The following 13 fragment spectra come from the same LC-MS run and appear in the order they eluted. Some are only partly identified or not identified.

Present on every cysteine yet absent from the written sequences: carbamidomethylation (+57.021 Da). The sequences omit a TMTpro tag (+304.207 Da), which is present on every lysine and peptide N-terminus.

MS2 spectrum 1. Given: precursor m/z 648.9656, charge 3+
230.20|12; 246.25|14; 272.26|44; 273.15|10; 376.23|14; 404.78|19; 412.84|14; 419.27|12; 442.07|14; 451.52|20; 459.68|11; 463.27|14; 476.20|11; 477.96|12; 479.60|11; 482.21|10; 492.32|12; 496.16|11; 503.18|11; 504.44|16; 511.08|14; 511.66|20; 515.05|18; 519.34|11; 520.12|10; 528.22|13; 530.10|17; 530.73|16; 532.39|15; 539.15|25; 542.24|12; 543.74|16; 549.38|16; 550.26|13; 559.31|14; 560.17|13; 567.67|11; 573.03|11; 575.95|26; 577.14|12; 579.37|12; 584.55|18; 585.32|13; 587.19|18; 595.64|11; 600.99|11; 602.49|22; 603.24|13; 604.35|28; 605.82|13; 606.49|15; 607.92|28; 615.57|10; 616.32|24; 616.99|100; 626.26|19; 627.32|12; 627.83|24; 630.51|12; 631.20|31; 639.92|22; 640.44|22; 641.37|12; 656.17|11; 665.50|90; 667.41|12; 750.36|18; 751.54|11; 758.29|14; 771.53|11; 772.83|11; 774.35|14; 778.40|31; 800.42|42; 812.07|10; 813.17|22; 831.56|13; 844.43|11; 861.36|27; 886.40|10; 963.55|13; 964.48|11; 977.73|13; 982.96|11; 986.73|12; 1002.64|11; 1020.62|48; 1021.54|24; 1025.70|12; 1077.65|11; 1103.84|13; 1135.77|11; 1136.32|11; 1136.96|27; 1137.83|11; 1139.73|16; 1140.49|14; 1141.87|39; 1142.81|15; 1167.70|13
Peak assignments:
m/z 246.25: y2
m/z 640.44: y5
m/z 800.42: y6
m/z 963.55: y7
m/z 1020.62: y8
m/z 511.08: y8^2
m/z 1167.70: y9
m/z 584.55: y9^2
m/z 376.23: b1
m/z 665.50: b4
m/z 778.40: b5
m/z 532.39: b3-H2O
m/z 641.37: y5 M+1
m/z 1021.54: y8 M+1
Candidate: ASSDLM[+15.9949]GYCEQHAR, firm, 99%

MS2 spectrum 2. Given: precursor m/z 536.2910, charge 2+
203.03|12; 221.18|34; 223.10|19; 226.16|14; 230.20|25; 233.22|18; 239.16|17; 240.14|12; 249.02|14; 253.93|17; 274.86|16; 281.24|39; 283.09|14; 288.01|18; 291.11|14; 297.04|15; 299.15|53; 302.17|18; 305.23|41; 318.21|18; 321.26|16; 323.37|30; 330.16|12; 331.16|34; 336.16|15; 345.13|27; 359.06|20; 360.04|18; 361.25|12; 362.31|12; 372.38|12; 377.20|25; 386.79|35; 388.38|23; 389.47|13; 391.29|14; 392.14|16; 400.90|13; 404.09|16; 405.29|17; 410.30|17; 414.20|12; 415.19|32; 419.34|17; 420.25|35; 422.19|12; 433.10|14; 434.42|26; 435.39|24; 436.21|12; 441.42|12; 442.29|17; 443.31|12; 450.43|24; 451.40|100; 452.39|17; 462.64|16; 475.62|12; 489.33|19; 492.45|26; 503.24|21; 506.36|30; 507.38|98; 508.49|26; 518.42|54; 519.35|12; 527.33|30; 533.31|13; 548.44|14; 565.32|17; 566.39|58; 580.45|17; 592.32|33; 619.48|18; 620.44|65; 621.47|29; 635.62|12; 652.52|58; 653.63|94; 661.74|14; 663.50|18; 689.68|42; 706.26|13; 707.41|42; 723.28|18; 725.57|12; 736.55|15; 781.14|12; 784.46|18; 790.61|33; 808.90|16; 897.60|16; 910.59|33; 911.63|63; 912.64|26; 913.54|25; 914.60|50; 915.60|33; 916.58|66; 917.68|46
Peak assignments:
m/z 345.13: y3
m/z 565.32: y5
m/z 652.52: y6
m/z 420.25: b1
m/z 507.38: b2
m/z 784.46: b5
m/z 897.60: b6
m/z 489.33: b2-H2O
m/z 527.33: p-H2O^2
m/z 508.49: b2 M+1
Candidate: DSYGGLR, good, 85%

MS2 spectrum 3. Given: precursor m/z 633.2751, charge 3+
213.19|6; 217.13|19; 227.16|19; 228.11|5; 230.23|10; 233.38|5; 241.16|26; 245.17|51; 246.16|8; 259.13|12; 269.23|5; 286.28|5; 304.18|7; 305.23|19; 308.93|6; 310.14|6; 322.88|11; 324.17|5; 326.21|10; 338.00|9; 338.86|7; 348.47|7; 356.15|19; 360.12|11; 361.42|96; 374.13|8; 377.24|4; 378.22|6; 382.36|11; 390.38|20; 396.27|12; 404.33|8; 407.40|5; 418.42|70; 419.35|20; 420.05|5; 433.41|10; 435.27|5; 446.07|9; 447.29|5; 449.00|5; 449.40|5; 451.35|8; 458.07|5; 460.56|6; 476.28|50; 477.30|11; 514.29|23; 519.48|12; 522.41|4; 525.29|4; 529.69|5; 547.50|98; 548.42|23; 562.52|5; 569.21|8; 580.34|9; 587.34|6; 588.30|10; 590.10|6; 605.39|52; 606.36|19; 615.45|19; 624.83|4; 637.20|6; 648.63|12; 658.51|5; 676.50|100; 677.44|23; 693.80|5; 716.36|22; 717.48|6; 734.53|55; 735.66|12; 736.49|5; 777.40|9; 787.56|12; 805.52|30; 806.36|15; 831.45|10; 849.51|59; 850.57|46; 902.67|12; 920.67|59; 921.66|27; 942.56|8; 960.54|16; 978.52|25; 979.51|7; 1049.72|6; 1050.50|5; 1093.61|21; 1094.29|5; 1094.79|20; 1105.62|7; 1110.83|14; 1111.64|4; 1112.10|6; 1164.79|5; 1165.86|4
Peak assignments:
m/z 361.42: y3
m/z 476.28: y4
m/z 605.39: y5
m/z 734.53: y6
m/z 849.51: y7
m/z 978.52: y8
m/z 1093.61: y9
m/z 418.42: b1
m/z 805.52: b4
m/z 920.67: b5
m/z 1049.72: b6
m/z 1164.79: b7
m/z 286.28: y2-H2O
m/z 831.45: y7-H2O
m/z 960.54: y8-H2O
m/z 658.51: b3-H2O
m/z 787.56: b4-H2O
m/z 902.67: b5-H2O
m/z 390.38: a1
m/z 519.48: a2
m/z 648.63: a3
m/z 547.50: b2 or y9^2
m/z 676.50: b3 or y11^2
m/z 419.35: b1 M+1
m/z 477.30: y4 M+1
m/z 606.36: y5 M+1
m/z 735.66: y6 M+1
m/z 806.36: b4 M+1
m/z 921.66: b5 M+1
m/z 979.51: y8 M+1
Candidate: LEEEDEDEEDGER, firm, 99%

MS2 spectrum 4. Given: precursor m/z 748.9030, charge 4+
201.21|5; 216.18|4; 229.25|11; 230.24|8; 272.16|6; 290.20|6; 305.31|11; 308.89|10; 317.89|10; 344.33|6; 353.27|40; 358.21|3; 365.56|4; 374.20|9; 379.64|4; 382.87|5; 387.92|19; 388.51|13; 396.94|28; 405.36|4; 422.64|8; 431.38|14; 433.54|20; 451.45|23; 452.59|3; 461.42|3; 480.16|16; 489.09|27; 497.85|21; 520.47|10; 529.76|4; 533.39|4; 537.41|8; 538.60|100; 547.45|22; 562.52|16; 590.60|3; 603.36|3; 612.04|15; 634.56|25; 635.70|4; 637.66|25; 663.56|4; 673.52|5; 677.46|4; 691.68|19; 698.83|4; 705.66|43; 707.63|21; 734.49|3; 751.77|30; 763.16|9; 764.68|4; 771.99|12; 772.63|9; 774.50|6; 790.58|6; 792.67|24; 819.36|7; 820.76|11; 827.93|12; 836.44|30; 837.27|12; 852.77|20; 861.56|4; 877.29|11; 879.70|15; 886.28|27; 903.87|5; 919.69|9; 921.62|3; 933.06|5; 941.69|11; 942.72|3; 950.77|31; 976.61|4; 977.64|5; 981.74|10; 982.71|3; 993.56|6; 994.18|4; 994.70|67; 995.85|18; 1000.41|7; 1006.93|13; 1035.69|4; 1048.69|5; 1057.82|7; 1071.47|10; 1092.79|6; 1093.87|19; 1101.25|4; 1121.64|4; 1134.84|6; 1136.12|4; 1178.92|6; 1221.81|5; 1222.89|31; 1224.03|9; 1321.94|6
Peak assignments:
m/z 451.45: y1
m/z 538.60: y2
m/z 637.66: y3
m/z 751.77: y4
m/z 852.77: y5
m/z 981.74: y6
m/z 707.63: y7^2
m/z 886.28: y10^2
m/z 950.77: y11^2
m/z 1000.41: y12^2
m/z 1057.82: y13^2
m/z 1101.25: y14^2
m/z 433.54: b1
m/z 520.47: b2
m/z 634.56: b3
m/z 705.66: b4
m/z 792.67: b5
m/z 879.70: b6
m/z 994.70: b7
m/z 1093.87: b8
m/z 1222.89: b9
m/z 612.04: b9^2
m/z 1321.94: b10
m/z 790.58: b12^2
m/z 1006.93: b13^2
m/z 1071.47: b14^2
m/z 1178.92: b16^2
m/z 877.29: y10-H2O^2
m/z 977.64: b7-NH3
m/z 764.68: a5
m/z 452.59: y1 M+1
m/z 635.70: b3 M+1
m/z 982.71: y6 M+1
m/z 995.85: b7 M+1
m/z 1224.03: b9 M+1
Candidate: QSNASSDVEVEEKETNVSK, firm, 99%

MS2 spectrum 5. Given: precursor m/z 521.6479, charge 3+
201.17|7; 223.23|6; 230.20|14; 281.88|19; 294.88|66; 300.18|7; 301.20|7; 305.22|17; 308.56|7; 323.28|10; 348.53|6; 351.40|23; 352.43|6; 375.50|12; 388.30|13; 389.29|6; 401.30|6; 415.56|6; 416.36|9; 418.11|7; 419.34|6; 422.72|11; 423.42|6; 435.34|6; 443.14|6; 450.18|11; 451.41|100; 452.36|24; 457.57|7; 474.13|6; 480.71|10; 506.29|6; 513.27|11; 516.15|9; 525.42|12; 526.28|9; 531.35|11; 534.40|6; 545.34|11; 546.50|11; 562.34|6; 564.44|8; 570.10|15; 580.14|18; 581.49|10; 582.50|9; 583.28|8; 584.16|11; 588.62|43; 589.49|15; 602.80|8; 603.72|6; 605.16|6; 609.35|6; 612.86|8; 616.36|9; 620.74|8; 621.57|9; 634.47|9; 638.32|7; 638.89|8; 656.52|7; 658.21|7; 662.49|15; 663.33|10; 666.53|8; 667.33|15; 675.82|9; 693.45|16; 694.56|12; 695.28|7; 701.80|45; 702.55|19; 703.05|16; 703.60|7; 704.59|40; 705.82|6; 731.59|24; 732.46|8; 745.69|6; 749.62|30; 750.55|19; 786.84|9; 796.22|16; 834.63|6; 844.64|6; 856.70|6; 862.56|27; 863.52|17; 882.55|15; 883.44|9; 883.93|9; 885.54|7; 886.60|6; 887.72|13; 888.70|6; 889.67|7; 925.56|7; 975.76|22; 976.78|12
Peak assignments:
m/z 451.41: y1
m/z 588.62: y2
m/z 294.88: y2^2
m/z 701.80: y3
m/z 662.49: b3
m/z 749.62: b4
m/z 375.50: b4^2
m/z 862.56: b5
m/z 975.76: b6
m/z 634.47: a3
m/z 452.36: y1 M+1
m/z 589.49: y2 M+1
m/z 863.52: b5 M+1
m/z 976.78: b6 M+1
Candidate: NGWSLLHK, good, 95%

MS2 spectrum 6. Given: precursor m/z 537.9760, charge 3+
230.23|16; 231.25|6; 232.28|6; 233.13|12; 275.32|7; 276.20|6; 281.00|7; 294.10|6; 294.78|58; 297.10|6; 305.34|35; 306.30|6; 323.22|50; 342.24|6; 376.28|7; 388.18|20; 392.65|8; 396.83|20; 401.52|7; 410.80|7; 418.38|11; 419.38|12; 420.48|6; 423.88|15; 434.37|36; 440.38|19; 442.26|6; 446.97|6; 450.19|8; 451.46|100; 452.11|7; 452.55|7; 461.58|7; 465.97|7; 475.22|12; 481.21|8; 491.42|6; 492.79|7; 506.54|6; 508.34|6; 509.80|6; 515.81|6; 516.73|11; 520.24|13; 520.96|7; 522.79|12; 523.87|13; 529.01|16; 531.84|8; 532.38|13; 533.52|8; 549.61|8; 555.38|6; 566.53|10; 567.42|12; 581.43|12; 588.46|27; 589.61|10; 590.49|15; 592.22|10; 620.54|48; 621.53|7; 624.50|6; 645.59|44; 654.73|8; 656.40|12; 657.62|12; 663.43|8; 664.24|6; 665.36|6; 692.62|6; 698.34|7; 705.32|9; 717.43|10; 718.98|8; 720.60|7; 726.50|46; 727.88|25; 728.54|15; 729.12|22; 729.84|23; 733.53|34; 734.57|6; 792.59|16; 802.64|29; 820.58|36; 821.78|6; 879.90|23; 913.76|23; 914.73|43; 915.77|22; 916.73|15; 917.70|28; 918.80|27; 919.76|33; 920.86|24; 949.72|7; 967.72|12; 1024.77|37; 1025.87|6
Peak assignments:
m/z 451.46: y1
m/z 588.46: y2
m/z 294.78: y2^2
m/z 645.59: y3
m/z 792.59: y4
m/z 396.83: y4^2
m/z 440.38: y5^2
m/z 434.37: b1
m/z 620.54: b2
m/z 733.53: b3
m/z 820.58: b4
m/z 967.72: b5
m/z 1024.77: b6
m/z 532.38: p-H2O^3
m/z 589.61: y2 M+1
m/z 621.53: b2 M+1
m/z 734.57: b3 M+1
m/z 821.78: b4 M+1
m/z 1025.87: b6 M+1
Candidate: EWLSFGHK, tentative, 60% / EWISFGHK, speculative, 35%
The I/L forms fit the peaks equally well.

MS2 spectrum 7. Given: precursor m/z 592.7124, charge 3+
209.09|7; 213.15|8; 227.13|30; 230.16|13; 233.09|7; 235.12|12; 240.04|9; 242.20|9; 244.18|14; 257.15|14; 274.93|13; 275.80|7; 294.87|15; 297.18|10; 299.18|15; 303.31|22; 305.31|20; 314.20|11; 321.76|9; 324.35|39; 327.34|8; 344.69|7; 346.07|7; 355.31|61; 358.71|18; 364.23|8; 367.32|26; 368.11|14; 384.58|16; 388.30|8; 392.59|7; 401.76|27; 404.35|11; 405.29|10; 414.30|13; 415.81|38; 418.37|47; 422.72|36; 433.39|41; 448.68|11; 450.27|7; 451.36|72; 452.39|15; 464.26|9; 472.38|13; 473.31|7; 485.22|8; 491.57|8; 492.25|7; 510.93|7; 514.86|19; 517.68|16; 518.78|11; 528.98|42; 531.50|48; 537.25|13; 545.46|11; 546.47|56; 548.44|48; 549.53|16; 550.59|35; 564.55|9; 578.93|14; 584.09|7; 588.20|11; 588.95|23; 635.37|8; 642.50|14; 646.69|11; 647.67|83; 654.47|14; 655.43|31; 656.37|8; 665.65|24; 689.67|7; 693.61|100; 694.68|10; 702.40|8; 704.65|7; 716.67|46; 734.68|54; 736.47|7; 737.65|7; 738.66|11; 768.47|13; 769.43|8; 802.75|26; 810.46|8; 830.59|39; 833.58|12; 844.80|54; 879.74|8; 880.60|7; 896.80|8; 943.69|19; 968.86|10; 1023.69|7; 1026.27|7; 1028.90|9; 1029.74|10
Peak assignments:
m/z 451.36: y1
m/z 550.59: y2
m/z 647.67: y3
m/z 734.68: y4
m/z 833.58: y5
m/z 418.37: b1
m/z 716.67: b4
m/z 844.80: b5
m/z 422.72: b5^2
m/z 943.69: b6
m/z 433.39: y1-H2O
m/z 452.39: y1 M+1
Candidate: LLGQQVVSPVK, firm, 99%

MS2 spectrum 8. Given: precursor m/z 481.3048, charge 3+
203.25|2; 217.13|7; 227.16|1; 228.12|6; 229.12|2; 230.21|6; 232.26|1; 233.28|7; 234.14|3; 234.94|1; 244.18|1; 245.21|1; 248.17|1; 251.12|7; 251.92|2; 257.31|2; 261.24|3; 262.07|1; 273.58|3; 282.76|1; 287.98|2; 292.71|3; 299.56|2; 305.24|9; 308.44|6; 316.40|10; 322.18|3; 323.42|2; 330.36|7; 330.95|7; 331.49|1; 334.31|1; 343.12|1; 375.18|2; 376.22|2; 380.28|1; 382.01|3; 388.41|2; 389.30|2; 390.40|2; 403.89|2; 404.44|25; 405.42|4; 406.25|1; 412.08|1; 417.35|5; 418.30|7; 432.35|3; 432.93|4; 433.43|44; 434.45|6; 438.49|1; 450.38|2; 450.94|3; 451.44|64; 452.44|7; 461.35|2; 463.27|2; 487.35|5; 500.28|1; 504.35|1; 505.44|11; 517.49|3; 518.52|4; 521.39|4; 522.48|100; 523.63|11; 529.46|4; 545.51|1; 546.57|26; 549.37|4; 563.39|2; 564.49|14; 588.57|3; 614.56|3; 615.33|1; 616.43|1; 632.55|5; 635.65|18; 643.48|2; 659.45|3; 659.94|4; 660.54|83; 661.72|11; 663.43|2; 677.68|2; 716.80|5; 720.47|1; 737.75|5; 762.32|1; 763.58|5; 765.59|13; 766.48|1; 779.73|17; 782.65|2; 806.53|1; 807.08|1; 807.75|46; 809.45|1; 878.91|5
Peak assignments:
m/z 451.44: y1
m/z 522.48: y2
m/z 635.65: y3
m/z 782.65: y4
m/z 433.43: b1
m/z 546.57: b2
m/z 660.54: b3
m/z 807.75: b4
m/z 404.44: b4^2
m/z 765.59: y4-NH3
m/z 529.46: b2-NH3
m/z 643.48: b3-NH3
m/z 518.52: a2
m/z 632.55: a3
m/z 505.44: y6^2 or y2-NH3
m/z 452.44: y1 M+1
m/z 523.63: y2 M+1
m/z 661.72: b3 M+1
m/z 766.48: y4-NH3 M+1
Candidate: QLNFLAK, firm, 99%

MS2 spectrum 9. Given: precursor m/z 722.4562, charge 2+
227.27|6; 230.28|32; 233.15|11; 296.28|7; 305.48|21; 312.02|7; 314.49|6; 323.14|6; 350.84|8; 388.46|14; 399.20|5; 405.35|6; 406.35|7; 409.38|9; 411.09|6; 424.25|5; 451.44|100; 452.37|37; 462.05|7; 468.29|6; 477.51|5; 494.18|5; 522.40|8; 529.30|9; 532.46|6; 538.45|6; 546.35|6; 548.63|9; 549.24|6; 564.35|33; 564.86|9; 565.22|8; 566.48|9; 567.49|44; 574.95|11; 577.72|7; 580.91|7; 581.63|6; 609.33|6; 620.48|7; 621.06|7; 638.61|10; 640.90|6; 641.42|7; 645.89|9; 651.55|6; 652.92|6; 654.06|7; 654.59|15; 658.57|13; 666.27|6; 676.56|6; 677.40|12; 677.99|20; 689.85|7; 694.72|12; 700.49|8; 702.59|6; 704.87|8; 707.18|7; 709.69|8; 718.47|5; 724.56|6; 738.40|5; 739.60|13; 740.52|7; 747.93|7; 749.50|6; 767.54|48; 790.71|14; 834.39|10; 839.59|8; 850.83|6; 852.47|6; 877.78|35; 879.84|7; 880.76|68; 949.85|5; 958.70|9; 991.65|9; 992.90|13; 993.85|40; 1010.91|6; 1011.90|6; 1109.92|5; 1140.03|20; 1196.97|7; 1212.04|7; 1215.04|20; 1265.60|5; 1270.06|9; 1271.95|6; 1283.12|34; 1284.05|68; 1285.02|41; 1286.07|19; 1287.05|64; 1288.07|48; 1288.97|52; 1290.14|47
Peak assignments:
m/z 451.44: y1
m/z 564.35: y2
m/z 790.71: y4
m/z 877.78: y5
m/z 992.90: y6
m/z 567.49: b2
m/z 654.59: b3
m/z 767.54: b4
m/z 880.76: b5
m/z 993.85: b6
m/z 749.50: b4-H2O
m/z 739.60: a4
Candidate: FDSLLLK, firm, 99%

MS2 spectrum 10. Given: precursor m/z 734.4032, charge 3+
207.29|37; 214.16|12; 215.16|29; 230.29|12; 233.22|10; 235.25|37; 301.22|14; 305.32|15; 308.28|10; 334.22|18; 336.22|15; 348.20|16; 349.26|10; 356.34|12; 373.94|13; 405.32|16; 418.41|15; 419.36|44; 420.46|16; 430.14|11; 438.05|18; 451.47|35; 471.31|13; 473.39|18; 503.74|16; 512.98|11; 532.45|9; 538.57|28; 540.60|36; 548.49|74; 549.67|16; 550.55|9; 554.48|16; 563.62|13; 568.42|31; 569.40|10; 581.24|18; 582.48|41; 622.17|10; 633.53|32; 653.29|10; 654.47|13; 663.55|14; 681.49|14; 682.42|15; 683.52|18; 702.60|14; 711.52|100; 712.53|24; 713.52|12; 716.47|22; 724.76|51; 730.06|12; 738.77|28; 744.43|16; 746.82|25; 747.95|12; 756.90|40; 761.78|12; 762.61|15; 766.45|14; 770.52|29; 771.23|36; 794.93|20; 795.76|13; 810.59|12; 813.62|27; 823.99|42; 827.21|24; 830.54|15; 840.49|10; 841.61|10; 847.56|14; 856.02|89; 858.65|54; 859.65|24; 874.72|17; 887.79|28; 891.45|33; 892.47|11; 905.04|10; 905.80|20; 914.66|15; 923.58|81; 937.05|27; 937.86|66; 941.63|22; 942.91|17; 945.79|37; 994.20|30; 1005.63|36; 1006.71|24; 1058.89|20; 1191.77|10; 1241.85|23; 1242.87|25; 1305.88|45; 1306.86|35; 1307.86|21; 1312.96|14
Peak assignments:
m/z 451.47: y1
m/z 548.49: y2
m/z 663.55: y3
m/z 810.59: y4
m/z 418.41: b1
m/z 532.45: b2
m/z 633.53: b3
m/z 874.72: b5
m/z 945.79: b6
m/z 473.39: b6^2
m/z 1058.89: b7
m/z 549.67: y2 M+1
Candidate: INTLQAIWM[+15.9949]M[+15.9949]DPK, good, 85%

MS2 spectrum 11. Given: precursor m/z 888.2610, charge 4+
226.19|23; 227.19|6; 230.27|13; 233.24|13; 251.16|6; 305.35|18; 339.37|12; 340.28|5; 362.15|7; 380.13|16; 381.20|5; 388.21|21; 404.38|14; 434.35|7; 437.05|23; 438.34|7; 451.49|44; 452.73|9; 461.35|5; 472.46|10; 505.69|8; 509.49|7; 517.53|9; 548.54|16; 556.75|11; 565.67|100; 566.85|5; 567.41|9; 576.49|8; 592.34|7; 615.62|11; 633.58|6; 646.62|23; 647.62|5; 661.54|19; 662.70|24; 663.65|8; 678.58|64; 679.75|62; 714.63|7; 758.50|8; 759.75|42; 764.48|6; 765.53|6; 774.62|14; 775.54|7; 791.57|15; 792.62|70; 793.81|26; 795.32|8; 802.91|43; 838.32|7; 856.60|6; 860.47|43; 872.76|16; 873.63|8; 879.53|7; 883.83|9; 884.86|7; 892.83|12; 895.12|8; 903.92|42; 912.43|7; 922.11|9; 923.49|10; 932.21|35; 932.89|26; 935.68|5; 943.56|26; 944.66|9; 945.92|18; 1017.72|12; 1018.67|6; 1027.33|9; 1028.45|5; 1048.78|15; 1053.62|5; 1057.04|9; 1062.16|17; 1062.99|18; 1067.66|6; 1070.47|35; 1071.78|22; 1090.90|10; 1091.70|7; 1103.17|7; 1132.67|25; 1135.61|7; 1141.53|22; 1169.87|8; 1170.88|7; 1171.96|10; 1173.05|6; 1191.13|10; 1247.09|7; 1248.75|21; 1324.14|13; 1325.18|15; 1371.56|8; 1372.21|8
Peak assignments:
m/z 451.49: y1
m/z 565.67: y2
m/z 678.58: y3
m/z 791.57: y4
m/z 892.83: y5
m/z 714.63: y10^2
m/z 404.38: b1
m/z 517.53: b2
m/z 646.62: b3
m/z 759.75: b4
m/z 872.76: b5
m/z 1057.04: b7
m/z 1171.96: b8
m/z 802.91: b9^2
m/z 860.47: b10^2
m/z 903.92: b11^2
m/z 932.21: b12^2
m/z 1062.16: b14^2
m/z 1090.90: b15^2
m/z 1141.53: b16^2
m/z 1191.13: b17^2
m/z 548.54: y2-NH3
m/z 661.54: y3-NH3
m/z 774.62: y4-NH3
m/z 1371.56: b20-H2O^2
m/z 566.85: y2 M+1
m/z 647.62: b3 M+1
m/z 775.54: y4-NH3 M+1
m/z 873.63: b5 M+1
m/z 1173.05: b8 M+1
Candidate: VIELLAIDKDSGPYGTVDYTIINK, firm, 99%

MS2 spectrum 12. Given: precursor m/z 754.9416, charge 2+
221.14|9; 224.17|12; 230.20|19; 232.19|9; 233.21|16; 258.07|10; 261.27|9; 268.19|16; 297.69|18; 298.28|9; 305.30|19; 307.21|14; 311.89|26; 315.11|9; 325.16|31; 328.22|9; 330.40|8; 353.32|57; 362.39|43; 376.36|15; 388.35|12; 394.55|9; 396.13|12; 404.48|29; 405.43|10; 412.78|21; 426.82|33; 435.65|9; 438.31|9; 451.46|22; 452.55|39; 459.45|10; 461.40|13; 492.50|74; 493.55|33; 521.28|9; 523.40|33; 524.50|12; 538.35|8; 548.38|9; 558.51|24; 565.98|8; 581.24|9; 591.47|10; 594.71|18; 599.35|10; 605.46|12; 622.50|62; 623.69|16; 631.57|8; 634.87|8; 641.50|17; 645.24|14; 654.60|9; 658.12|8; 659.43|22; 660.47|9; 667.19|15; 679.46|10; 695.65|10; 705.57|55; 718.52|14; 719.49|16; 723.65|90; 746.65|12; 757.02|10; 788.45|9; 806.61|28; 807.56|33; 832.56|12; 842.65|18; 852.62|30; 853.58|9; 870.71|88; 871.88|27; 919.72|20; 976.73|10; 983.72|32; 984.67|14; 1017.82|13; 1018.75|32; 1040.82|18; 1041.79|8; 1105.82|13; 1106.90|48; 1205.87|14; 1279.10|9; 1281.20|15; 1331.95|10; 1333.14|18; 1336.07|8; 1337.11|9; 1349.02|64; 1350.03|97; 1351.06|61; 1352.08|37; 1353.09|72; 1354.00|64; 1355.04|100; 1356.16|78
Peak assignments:
m/z 232.19: y2
m/z 492.50: y4
m/z 461.40: b2
m/z 548.38: b3
m/z 605.46: b4
m/z 718.52: b5
m/z 328.22: y3-NH3
m/z 376.36: a1
m/z 493.55: y4 M+1
Candidate: VGSGLLADFLGR, good, 90%

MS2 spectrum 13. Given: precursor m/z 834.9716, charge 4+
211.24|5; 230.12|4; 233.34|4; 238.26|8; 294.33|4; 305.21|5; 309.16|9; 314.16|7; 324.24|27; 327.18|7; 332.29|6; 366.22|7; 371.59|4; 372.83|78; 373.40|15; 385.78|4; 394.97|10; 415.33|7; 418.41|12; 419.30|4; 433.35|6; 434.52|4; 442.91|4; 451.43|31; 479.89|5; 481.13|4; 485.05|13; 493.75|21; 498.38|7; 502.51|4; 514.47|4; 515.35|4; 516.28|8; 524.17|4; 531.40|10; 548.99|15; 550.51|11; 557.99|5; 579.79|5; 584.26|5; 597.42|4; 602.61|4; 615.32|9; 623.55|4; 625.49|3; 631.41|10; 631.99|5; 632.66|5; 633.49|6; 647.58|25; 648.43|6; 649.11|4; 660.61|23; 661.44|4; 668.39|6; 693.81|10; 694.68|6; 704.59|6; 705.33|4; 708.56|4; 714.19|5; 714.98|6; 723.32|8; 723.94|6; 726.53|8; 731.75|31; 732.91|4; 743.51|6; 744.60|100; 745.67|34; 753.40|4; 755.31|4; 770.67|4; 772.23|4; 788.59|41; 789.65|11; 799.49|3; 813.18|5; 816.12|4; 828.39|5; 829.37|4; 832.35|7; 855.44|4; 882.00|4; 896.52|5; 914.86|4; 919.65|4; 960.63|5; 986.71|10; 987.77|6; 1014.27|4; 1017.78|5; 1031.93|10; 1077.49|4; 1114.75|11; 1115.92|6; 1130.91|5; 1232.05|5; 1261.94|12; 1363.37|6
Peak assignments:
m/z 451.43: y1
m/z 550.51: y2
m/z 647.58: y3
m/z 324.24: y3^2
m/z 744.60: y4
m/z 372.83: y4^2
m/z 960.63: y6
m/z 516.28: y7^2
m/z 1130.91: y8
m/z 418.41: b1
m/z 531.40: b2
m/z 660.61: b3
m/z 731.75: b4
m/z 788.59: b5
m/z 394.97: b5^2
m/z 986.71: b7
m/z 1114.75: b8
m/z 1261.94: b9
m/z 419.30: b1 M+1
m/z 648.43: y3 M+1
m/z 661.44: b3 M+1
m/z 732.91: b4 M+1
m/z 745.67: y4 M+1
m/z 789.65: b5 M+1
m/z 987.77: b7 M+1
m/z 1115.92: b8 M+1
Candidate: LLEAGPTQFTTPLPSFTTVASEPPVK, firm, 99%

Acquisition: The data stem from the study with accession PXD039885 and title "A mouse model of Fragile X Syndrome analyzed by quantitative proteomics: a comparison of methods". Organism(s): Mus musculus. Digestion: trypsin. Recorded with HCD fragmentation (instrument: Orbitrap Eclipse). MS2 resolution: low (0.5 m/z tolerance).